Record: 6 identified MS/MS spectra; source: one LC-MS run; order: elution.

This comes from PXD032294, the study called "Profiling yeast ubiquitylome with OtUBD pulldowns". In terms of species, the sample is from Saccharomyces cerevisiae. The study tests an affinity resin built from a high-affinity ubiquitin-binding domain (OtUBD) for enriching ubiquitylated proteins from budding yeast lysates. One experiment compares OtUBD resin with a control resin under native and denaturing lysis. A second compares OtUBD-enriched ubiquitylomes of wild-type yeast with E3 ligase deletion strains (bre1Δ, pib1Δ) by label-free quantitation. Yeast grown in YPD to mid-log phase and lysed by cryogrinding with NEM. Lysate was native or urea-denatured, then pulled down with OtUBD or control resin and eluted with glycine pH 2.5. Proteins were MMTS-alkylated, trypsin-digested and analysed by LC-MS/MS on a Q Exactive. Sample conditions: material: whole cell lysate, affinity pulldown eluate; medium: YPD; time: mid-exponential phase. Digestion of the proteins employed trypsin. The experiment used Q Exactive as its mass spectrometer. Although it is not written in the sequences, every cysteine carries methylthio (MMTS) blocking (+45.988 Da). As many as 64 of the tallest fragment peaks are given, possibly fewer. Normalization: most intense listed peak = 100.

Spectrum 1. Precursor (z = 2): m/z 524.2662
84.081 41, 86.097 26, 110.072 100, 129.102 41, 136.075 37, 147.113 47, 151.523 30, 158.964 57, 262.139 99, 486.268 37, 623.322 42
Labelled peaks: 147.113 -> y1 +K | 262.139 -> y2 +D | 486.268 -> b4 | 623.322 -> b5 +H | 129.102 -> y1-H2O | 84.081 -> imm K-NH3 | 86.097 -> imm L/I | 110.072 -> imm H | 136.075 -> imm Y
ID: RSLEHYDK
Probability: 0.99
Molecular formula: C45H70N14O15; Explained intensity: 84%; Bond coverage: 4 of 7; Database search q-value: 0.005; Stretches of unproven order: R1-E4

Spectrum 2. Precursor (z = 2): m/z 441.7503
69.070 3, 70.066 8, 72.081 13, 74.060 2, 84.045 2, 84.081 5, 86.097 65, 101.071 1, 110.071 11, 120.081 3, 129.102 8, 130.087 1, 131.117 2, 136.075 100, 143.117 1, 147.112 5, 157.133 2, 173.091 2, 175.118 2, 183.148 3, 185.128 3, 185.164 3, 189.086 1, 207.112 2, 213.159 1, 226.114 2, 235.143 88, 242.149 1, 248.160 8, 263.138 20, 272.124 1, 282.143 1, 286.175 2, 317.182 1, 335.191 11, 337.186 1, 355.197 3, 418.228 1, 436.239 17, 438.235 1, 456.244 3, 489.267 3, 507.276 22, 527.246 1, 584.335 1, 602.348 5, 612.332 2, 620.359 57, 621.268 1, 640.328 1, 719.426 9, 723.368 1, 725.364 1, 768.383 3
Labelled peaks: 147.112 -> y1 +K | 248.160 -> y2 +T | 335.191 -> y3 +S | 436.239 -> y4 +T | 507.276 -> y5 +A | 620.359 -> y6 +I | 719.426 -> y7 +V | 263.138 -> b2 +YV | 129.102 -> y1-H2O | 130.087 -> y1-NH3 | 317.182 -> y3-H2O | 418.228 -> y4-H2O | 489.267 -> y5-H2O | 602.348 -> y6-H2O | 235.143 -> a2 | 157.133 -> internal-IA-CO | 173.091 -> internal-AT | 185.128 -> internal-IA | 185.164 -> internal-VI-CO | 189.086 -> internal-TS | 213.159 -> internal-VI | 286.175 -> internal-IAT | 72.081 -> imm V | 74.060 -> imm T | 84.081 -> imm K-NH3 | 86.097 -> imm L/I | 136.075 -> imm Y
ID: YVIATSTK
Probability: 0.99
Molecular formula: C40H67N9O13; Explained intensity: 87%; Bond coverage: 7 of 7; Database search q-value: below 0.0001; Stretches of unproven order: none

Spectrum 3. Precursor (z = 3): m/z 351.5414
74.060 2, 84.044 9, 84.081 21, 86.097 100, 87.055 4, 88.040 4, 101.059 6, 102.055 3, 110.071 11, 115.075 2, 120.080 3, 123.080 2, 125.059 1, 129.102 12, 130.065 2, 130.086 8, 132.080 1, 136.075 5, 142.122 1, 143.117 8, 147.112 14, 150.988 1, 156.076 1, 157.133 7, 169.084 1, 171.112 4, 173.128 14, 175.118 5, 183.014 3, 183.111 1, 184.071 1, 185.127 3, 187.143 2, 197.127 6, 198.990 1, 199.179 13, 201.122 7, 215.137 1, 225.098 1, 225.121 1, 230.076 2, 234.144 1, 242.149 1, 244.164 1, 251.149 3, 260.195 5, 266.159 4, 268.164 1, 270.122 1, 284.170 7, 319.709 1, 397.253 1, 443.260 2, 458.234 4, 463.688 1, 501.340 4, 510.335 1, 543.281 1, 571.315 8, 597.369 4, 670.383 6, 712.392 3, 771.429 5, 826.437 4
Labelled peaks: 147.112 -> y1 +K | 74.060 -> y1^2 | 284.170 -> y2 +H | 397.253 -> y3 +I | 510.335 -> y4 +L | 597.369 -> y5 +S | 712.392 -> y6 +D | 826.437 -> y7 +N | 543.281 -> b5 | 129.102 -> y1-H2O | 130.086 -> y1-NH3 | 266.159 -> y2-H2O | 199.179 -> a2 | 173.128 -> internal-SL-CO | 183.111 -> internal-SL-H2O | 201.122 -> internal-SL | 230.076 -> internal-ND | 251.149 -> internal-IH | 84.081 -> imm K-NH3 | 86.097 -> imm L/I | 87.055 -> imm N | 88.040 -> imm D | 110.071 -> imm H
ID: LINDSLIHK
Probability: 0.99
Molecular formula: C47H81N13O14; Explained intensity: 66%; Bond coverage: 7 of 8; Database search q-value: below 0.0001; Stretches of unproven order: none

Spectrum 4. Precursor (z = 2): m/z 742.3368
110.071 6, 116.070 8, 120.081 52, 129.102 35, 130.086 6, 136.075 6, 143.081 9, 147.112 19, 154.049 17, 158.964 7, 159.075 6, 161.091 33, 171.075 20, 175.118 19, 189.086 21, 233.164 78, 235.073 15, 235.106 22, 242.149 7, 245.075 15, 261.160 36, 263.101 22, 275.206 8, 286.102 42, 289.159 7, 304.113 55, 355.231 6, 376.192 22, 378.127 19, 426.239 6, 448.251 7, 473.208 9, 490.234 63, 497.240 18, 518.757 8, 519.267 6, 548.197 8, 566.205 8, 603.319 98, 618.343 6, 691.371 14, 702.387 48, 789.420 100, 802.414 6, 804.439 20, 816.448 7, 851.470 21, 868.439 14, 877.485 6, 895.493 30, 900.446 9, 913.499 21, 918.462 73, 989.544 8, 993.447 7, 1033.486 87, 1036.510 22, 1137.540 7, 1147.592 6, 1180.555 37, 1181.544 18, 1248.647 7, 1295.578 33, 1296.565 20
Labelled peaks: 175.118 -> y1 +R | 289.159 -> y2 +N | 376.192 -> y3 +S | 490.234 -> y4 +N | 603.319 -> y5 +I | 702.387 -> y6 +V | 789.420 -> y7 +S | 918.462 -> y8 +E | 1033.486 -> y9 +D | 1180.555 -> y10 +F | 1295.578 -> y11 +D | 189.086 -> b2 +TS | 304.113 -> b3 +D | 566.205 -> b5 +FD | 473.208 -> y4-NH3 | 900.446 -> y8-H2O | 171.075 -> b2-H2O | 286.102 -> b3-H2O | 548.197 -> b5-H2O | 161.091 -> a2 | 235.106 -> internal-DF-CO | 245.075 -> internal-DE | 263.101 -> internal-DF | 378.127 -> internal-DFD | 120.081 -> imm F
ID: TSDFDESVINSNR
Probability: 0.99
Molecular formula: C60H94N18O26; Explained intensity: 62%; Bond coverage: 11 of 12; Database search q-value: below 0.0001; Stretches of unproven order: T1-S2

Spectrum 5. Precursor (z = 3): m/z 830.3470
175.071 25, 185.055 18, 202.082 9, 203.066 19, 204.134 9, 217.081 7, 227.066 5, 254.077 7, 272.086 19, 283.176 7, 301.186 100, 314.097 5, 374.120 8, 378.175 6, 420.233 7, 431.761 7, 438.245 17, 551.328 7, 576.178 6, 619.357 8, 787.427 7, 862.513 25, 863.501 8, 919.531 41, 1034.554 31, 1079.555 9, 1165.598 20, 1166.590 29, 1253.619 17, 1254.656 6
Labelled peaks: 204.134 -> y2 +GK | 301.186 -> y3 +P | 438.245 -> y4 +H | 551.328 -> y5 +L | 862.513 -> y8 +PTL | 431.761 -> y8^2 | 919.531 -> y9 +G | 1034.554 -> y10 +D | 1165.598 -> y11 +M | 203.066 -> b2 +DS | 283.176 -> y3-H2O | 420.233 -> y4-H2O | 185.055 -> b2-H2O | 272.086 -> b3-H2O | 175.071 -> a2 | 202.082 -> internal-SN | 217.081 -> internal-SE | 374.120 -> internal-EDE
ID: DSSNSEDSEDEEMDGPTLLHPGK
Probability: 0.90
Molecular formula: C99H153N27O46S; Explained intensity: 77%; Bond coverage: 9 of 22; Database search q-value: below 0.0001; Stretches of unproven order: D1-S2, S3-E12, P16-L18, G22-K23

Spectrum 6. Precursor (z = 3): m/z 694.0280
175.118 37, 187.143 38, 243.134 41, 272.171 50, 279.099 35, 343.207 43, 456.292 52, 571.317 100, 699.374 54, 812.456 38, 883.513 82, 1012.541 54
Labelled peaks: 175.118 -> y1 +R | 272.171 -> y2 +P | 343.207 -> y3 +A | 456.292 -> y4 +L | 571.317 -> y5 +D | 699.374 -> y6 +Q | 812.456 -> y7 +L | 1012.541 -> y9 +EA | 279.099 -> b2 +YD | 243.134 -> internal-LE
ID: YDLYESAILEALQDLAPR
Probability: 0.99
Molecular formula: C94H146N22O31; Explained intensity: 81%; Bond coverage: 9 of 17; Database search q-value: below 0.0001; Stretches of unproven order: Y1-D2, L3-L9, E10-A11